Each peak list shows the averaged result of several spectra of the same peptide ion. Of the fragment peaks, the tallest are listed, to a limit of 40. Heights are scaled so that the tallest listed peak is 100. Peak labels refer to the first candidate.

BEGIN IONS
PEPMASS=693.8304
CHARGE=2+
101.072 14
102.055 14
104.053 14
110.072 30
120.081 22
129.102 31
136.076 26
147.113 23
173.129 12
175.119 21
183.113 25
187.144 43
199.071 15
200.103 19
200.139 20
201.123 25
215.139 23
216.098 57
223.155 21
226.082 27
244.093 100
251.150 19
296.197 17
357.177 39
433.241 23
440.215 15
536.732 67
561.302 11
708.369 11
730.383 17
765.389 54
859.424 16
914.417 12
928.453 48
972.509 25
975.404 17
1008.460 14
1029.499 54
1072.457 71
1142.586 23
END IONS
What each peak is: Imm-Q = 101.072; Imm-E = 102.055; Imm-F = 120.081; y1-H2O+ = 129.102; Imm-Y = 136.076; y1+ = 147.113; y4+ = 433.241; y5+ = 561.302; y6+ = 708.369; y7+ = 765.389; y8+ = 928.453; y9+ = 1029.499; y10+ = 1142.586
Best match: N[Deamidated]ELTYGFQSAQK (99%)
Modified residues: deamidation on N1 | Chemical formula: C61H91N15O22 | Calculated mass: 1385.6463 Da | Protein: ATP-dependent Clp protease ATP-binding subunit ClpA (clpA, P0ABH9) | Protein positions: 740-751 | Protein's organism: Escherichia coli | Order not shown by the fragments: N1-E2, S9-Q11

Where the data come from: Taxonomy: Escherichia coli. Fragmentation was done with HCD.